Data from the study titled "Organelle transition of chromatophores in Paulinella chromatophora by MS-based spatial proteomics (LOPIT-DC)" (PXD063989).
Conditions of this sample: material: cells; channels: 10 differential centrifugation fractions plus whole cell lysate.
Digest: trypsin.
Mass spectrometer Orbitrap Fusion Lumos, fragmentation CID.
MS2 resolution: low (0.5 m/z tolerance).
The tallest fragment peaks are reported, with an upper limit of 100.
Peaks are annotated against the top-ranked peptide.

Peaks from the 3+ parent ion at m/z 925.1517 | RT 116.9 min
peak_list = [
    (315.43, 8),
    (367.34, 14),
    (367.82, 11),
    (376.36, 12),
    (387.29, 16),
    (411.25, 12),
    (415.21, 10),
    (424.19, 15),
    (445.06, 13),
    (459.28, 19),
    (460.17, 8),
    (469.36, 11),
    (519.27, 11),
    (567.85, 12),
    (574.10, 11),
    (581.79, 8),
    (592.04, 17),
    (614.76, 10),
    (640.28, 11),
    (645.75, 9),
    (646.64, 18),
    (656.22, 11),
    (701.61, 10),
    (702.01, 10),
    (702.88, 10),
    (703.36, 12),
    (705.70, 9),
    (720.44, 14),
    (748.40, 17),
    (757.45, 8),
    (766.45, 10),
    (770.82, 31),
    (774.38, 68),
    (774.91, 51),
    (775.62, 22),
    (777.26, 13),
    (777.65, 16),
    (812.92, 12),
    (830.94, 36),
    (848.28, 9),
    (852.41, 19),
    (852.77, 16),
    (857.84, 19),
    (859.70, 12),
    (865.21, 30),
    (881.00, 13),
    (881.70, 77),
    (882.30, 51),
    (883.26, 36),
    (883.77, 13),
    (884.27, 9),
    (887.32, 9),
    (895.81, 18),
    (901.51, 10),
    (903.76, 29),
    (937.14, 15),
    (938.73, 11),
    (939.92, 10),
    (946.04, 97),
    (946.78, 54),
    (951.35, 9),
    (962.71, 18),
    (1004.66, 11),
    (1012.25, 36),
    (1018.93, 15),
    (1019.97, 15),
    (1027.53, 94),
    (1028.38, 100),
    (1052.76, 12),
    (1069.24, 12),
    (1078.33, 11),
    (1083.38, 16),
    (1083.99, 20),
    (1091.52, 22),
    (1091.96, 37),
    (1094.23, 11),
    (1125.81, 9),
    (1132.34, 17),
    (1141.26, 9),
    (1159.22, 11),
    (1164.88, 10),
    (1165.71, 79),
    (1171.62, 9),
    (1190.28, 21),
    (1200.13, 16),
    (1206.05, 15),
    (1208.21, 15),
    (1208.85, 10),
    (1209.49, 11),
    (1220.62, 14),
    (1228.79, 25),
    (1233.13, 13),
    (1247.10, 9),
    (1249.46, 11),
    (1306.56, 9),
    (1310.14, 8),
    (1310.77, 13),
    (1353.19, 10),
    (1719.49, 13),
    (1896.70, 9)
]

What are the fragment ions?
y2^2 at 367.34; y1 at 376.36; b4 at 445.06; y4^2 at 459.28; b5 at 592.04; b6 at 720.44; y9^2 at 774.38; y15^3 at 777.26; y10^2 at 830.94; b7-18 at 865.21; y11^2 at 881.70; y12^2 at 946.04; b8 or b17-18^2 at 1012.25; y13^2 at 1027.53; y14^2 at 1091.96

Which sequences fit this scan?
SDLEM(+15.99)QYETLQEELMALK(+229.16)K(+229.16) - near certain